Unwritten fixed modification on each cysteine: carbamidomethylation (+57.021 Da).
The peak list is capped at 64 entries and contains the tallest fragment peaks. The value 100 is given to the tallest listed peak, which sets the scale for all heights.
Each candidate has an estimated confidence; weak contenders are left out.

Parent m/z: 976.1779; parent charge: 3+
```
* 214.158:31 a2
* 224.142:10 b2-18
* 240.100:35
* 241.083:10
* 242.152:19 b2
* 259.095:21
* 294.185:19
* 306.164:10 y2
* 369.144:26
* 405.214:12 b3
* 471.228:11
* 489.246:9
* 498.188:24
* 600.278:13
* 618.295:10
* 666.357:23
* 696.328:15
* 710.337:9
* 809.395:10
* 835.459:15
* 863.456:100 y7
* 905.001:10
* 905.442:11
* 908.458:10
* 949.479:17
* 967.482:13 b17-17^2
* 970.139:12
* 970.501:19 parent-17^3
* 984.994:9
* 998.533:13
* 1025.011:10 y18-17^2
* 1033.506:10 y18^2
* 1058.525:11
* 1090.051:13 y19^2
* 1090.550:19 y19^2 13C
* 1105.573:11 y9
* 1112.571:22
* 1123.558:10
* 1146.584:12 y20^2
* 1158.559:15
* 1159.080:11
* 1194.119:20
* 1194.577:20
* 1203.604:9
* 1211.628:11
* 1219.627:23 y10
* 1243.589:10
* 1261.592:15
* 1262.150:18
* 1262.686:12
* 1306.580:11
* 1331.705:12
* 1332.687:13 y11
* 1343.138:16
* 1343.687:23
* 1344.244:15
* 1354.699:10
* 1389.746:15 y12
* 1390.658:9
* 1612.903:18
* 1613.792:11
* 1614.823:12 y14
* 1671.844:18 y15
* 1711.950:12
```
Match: QLYTELLQEHGPQGLNELPAFIEMR
Confidence: 98%
Formula: C131H204N34O40S
Precursor error: +14.5 ppm
Backbone bonds with an ion: 13 of 24
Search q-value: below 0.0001
From protein: Cohesin subunit SA-3 (STAG3, Q9UJ98)
Residues: 934-958
Taxon: Homo sapiens
Neutral mass: 2925.512 Da

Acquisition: Sample from Homo sapiens. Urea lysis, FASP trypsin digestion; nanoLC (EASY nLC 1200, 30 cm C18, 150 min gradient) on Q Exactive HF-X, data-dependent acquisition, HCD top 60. Sample details: strain: HK-2; material: cells. Digestion was done with trypsin. Fragmentation type: HCD.